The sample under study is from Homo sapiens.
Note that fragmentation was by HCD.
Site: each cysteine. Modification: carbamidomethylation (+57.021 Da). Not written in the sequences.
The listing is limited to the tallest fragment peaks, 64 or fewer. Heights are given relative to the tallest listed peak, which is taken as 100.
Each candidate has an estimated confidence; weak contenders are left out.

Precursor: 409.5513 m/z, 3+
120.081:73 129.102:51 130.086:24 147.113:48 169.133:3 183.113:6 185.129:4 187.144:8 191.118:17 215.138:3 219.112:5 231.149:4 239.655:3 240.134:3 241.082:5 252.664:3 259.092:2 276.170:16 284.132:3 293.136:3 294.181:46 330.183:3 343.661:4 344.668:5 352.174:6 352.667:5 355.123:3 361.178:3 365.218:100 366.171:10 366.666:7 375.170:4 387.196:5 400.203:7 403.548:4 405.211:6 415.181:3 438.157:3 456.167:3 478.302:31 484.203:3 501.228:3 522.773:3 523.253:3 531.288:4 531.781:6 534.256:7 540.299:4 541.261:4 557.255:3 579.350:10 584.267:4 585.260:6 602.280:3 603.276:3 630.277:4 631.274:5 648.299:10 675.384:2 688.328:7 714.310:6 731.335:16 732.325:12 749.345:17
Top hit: FKEENTIAFK (99%)
Modified residues: none
Elemental formula: C57H87N13O17
Mass error: -1.8 ppm
Share of listed intensity explained: 82%
Backbone bonds with an ion: 8 of 9
Taxon: Homo sapiens
Measured neutral mass: 1225.632 Da
Residues whose order the peaks leave open: F1-K2
Ions assigned: {"120.081": "Imm-F", "129.102": "y1-H2O", "130.086": "y1-NH3", "147.113": "y1", "183.113": "y3++", "185.129": "internal-IA", "187.144": "internal-TI-CO", "191.118": "internal-AF-CO", "215.138": "internal-TI", "219.112": "internal-AF", "239.655": "y4++", "241.082": "internal-EE-H2O", "259.092": "internal-EE", "276.170": "b2", "294.181": "y2", "365.218": "y3", "366.171": "b6-H2O++", "366.666": "b6-NH3++", "403.548": "precursor-H2O+++", "405.211": "b3", "478.302": "y4", "501.228": "internal-KEEN", "531.288": "y9-H2O++", "531.781": "y9-NH3++", "534.256": "b4", "579.350": "y5", "631.274": "b5-NH3", "648.299": "b5", "675.384": "y6-H2O", "731.335": "b6-H2O", "732.325": "b6-NH3", "749.345": "b6"}